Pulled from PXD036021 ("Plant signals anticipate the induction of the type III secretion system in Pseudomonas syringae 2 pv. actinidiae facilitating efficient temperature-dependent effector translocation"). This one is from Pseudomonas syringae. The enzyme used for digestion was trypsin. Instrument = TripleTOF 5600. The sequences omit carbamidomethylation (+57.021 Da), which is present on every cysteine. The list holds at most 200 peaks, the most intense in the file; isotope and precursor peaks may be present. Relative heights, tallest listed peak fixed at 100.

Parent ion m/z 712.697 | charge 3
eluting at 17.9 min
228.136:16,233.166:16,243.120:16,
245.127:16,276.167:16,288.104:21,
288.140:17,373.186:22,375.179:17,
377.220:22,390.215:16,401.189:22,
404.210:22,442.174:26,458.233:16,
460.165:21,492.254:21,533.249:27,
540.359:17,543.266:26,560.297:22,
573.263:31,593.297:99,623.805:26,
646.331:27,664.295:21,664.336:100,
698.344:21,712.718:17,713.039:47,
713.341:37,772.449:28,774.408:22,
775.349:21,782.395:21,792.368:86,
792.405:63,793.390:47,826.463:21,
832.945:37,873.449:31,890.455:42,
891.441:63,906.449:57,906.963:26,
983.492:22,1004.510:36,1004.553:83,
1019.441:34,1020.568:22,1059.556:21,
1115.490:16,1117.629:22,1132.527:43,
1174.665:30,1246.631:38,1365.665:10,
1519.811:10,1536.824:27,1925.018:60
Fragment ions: 276.167 is y2; 288.140 is y5-H2O^2; 377.220 is y3; 460.165 is b5; 492.254 is y4; 573.263 is b6; 593.297 is y5; 646.331 is y6-H2O; 664.336 is y6; 775.349 is y7-NH3; 782.395 is y15^2; 792.405 is y7; 873.449 is y8-H2O; 891.441 is y8; 1004.553 is y9; 1019.441 is b11; 1115.490 is b12-NH3; 1117.629 is y10; 1132.527 is b12; 1174.665 is y11
Proposed sequence: GDDTAIGFNAGILVQATDTTR
Confidence in the match: 80%
Competing matches: GDDTALGFNAGILVQATDTTR (prob. 20%)
Mass alone cannot separate the I and L versions.
Measured neutral mass: 2135.069 Da